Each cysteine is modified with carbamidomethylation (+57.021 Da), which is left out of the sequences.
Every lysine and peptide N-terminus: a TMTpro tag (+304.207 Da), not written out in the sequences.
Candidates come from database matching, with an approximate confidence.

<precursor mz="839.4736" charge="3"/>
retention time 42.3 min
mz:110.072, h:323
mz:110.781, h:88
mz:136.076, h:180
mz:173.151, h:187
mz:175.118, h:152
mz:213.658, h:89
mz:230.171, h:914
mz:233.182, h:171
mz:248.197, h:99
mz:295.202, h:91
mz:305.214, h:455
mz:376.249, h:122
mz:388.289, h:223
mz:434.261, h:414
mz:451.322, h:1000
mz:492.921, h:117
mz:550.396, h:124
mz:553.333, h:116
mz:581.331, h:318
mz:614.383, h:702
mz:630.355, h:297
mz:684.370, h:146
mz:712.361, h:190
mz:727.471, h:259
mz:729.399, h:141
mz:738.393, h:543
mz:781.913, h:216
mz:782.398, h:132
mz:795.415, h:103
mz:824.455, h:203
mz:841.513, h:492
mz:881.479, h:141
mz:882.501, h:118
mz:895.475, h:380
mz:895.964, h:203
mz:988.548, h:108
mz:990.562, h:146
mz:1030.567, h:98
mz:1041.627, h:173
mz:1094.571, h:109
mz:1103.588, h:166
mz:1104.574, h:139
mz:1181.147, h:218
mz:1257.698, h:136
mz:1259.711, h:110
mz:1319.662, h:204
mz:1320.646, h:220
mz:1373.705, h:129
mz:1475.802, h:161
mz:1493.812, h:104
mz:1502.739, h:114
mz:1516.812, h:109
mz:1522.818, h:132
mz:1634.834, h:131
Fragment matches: 451.322 [y1], 614.383 [y2], 727.471 [y3], 841.513 [y4], 1041.627 [y6], 1257.698 [y8], 434.261 [b1], 581.331 [b2], 712.361 [b3], 1259.711 [b5], 630.355 [b5++], 1475.802 [b7], 738.393 [b7++], 781.913 [b8++], 895.475 [b10++], 729.399 [b7-H2O++], 553.333 [a2], 684.370 [a3], 136.076 [Imm-Y], 305.214 [tag ion]
Hits:
1. EFMKDTDSINLYK	99%
PTMs: only the fixed ones
Chemical formula: C95[13C]21H185N19[15N]6O33S
Calculated mass: 2515.3814 Da
Cleavages seen: 10 of 12
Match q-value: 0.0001
Source protein: Exportin-1 (Xpo1, Q6P5F9)
Organism: Mus musculus
Order taken from the database: K4-D5, T6-D7

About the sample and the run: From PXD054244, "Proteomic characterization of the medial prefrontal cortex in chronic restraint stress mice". The sample originates from Mus musculus. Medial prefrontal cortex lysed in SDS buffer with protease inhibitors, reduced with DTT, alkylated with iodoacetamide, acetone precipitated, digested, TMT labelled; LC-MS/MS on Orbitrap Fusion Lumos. Recorded for this sample: material: medial prefrontal cortex. The digest was prepared with trypsin. Instrument of acquisition: Orbitrap Fusion Lumos.